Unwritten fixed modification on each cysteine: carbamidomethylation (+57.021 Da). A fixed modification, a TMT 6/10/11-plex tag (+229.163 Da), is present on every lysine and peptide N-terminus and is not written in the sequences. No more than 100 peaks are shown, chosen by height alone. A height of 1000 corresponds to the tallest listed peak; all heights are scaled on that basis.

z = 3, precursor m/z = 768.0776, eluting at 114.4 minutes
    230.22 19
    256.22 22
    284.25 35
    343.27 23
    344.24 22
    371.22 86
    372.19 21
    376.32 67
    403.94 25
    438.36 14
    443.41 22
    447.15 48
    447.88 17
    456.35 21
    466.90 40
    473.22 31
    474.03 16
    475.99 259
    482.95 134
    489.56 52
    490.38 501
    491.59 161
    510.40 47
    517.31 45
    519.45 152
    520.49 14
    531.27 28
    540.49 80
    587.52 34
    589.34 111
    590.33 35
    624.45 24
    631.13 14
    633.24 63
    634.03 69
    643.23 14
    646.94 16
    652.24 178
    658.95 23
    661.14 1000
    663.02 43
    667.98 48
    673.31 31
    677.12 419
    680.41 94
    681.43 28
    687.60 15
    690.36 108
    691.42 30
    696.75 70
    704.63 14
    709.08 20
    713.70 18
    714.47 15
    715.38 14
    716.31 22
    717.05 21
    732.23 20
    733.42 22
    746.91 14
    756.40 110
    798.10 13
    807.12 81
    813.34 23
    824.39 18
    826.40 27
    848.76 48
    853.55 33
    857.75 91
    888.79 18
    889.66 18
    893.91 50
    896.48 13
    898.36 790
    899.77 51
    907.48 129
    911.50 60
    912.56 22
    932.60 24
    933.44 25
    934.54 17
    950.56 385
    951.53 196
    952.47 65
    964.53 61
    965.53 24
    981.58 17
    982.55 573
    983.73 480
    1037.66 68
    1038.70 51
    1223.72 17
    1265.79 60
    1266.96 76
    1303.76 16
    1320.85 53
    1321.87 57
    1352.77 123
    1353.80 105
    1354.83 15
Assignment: SSIYSGSAPWSPYTVNK, very high, 99%
Chemical formula: C100[13C]8H162N22[15N]2O31
Theoretical neutral mass: 2301.2047 Da
Precursor mass error: +2.7 ppm
Backbone bonds with an ion: 11 of 16
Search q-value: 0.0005
Observed mass: 2301.211 Da
Termini: one end was not made by the enzyme
Stretches of unproven order: S1-I3, S5-S7, N16-K17
Peaks accounted for: y6++ 475.99 | b8-H2O++ 482.95 | y2 490.38 | b3 517.31 | y7++ 519.45 | b9++ 540.49 | y3 589.34 | y3 isotope 590.33 | y9++ 661.14 | b11++ 677.12 | b4 680.41 | b4 isotope 681.43 | y4 690.36 | y4 isotope 691.42 | b13++ 807.12 | y5 853.55 | b14++ 857.75 | b15-H2O++ 898.36 | b7 911.50 | b7 isotope 912.56 | y6-H2O 932.60 | y6 950.56 | y6 isotope 951.53 | b8 982.55 | y7 1037.66 | y7 isotope 1038.70 | y8 1223.72 | b10 1265.79 | y9 1320.85 | b11 1352.77 | b11 isotope 1353.80

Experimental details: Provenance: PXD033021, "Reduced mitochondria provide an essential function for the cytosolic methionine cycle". Sample source (organism): Paratrimastix pyriformis. Conditions of this sample: material: cells; tmt channels: differential centrifugation subcellular fractions (LOPIT). Protease for the digest: trypsin. Mass spectrometer: Orbitrap Fusion. Fragmentation method: CID. Fragment tolerance: 0.5 m/z.